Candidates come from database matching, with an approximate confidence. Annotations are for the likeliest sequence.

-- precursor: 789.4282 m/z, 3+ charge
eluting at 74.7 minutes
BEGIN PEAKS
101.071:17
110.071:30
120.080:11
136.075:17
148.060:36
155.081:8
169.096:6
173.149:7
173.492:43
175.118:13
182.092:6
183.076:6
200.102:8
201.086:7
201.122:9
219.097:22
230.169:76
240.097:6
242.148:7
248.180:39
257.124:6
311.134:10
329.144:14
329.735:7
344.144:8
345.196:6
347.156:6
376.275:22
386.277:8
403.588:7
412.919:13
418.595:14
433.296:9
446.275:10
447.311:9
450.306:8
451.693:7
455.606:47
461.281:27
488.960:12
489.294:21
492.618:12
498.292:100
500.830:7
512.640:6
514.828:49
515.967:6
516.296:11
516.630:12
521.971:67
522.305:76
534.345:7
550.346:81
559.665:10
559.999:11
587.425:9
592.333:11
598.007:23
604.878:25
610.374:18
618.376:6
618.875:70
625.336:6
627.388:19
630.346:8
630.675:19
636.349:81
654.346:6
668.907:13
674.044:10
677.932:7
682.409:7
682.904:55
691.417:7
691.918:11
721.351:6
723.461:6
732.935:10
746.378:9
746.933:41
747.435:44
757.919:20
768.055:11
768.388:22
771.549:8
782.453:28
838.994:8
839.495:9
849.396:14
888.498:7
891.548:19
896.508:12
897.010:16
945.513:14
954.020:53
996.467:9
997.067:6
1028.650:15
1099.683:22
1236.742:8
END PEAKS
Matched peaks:
148.060	y(1) +E
219.097	y(2) +A
347.156	y(3) +Q
587.425	b(1) +[+229.1629]-K[+229.1629]
329.735	b(2)²⁺ +A
771.549	b(3) +L
386.277	b(3)²⁺
450.306	b(4)²⁺ +Q
1028.650	b(5) +E
514.828	b(5)²⁺
1099.683	b(6) +A
550.346	b(6)²⁺
1236.742	b(7) +H
618.875	b(7)²⁺
682.904	b(8)²⁺ +Q
746.933	b(9)²⁺ +Q
782.453	b(10)²⁺ +A
838.994	b(11)²⁺ +L
896.508	b(12)²⁺ +D
954.020	b(13)²⁺ +D
201.086	y(2)-H2O
329.144	y(3)-H2O
945.513	b(13)-NH3²⁺
344.144	LDD internal
101.071	imm. Q
110.071	imm. H
230.169	intact tag
747.435	b(9)²⁺ 13C
839.495	b(11)²⁺ 13C
897.010	b(12)²⁺ 13C
Top candidate: [+229.1629]-K[+229.1629]ALQEAHQQALDDLQAE (confident)
Modifications: a TMT 6/10/11-plex tag on the N-terminus and a TMT 6/10/11-plex tag on K1
Elemental formula: C96[13C]8H170N26[15N]2O34
Precursor error: -0.7 ppm
Share of listed intensity explained: 41%
Termini: one end was not made by the enzyme
Order not shown by the fragments: none

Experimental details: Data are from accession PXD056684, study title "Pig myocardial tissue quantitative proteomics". Biological source: Sus scrofa domesticus. Recorded for this sample: strain: Large White; material: myocardial tissue. The sample was digested using trypsin. The peptide ions were fragmented by HCD; the mass spectrometer was Orbitrap Fusion.